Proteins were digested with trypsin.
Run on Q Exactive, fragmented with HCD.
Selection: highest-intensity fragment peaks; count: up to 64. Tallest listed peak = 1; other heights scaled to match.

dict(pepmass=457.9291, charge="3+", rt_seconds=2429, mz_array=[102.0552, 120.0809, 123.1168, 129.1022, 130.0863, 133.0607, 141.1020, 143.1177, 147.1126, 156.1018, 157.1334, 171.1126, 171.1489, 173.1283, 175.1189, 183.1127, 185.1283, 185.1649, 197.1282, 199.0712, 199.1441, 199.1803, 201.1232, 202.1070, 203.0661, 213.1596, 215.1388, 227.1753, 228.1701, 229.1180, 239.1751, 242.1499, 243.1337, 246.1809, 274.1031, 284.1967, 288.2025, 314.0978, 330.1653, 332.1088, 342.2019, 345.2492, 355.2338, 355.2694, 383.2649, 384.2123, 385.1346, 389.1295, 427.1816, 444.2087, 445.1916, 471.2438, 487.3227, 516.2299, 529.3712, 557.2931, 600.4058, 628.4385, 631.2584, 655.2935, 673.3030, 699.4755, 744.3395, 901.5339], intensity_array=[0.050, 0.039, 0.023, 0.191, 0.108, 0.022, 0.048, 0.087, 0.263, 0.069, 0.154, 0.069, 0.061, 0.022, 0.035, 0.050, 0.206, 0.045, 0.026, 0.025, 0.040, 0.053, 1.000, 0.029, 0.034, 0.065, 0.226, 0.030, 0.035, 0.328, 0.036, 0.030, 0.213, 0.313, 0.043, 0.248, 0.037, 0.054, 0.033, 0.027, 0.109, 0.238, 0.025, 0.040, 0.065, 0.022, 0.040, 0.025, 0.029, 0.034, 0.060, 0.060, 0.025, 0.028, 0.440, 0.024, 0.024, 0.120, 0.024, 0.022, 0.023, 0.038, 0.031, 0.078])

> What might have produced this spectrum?
DILESDAVAIVVK
Estimated confidence: 0.99

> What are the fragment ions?
102.0552	immonium E
129.1022	y1-H2O
130.0863	y1-NH3
143.1177	int. AV-CO
147.1126	y1
157.1334	int. AI-CO
171.1126	int. AV
171.1489	int. VV-CO
173.1283	y3++
185.1283	int. AI
185.1649	int. IV-CO
199.1441	int. VV
199.1803	int. IL-CO
201.1232	a2
203.0661	int. SD
213.1596	int. IV
215.1388	int. LE-CO
227.1753	int. IL
228.1701	y2-H2O
229.1180	b2
242.1499	int. AVA
243.1337	int. LE
246.1809	y2
274.1031	int. SDA
284.1967	int. VAI
314.0978	int. ESD-H2O
330.1653	int. LES
332.1088	int. ESD
342.2019	b3
345.2492	y3
355.2338	int. AVAI
383.2649	int. VAIV
445.1916	int. LESD
471.2438	b4
529.3712	y5
628.4385	y6
655.2935	b6-H2O
673.3030	b6
699.4755	y7
744.3395	b7
901.5339	y9

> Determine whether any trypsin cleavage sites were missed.
No missed sites.

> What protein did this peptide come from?
Small GTP-binding protein (Cthe_0042, A3DBF4, Acetivibrio thermocellus), residues 209 to 221.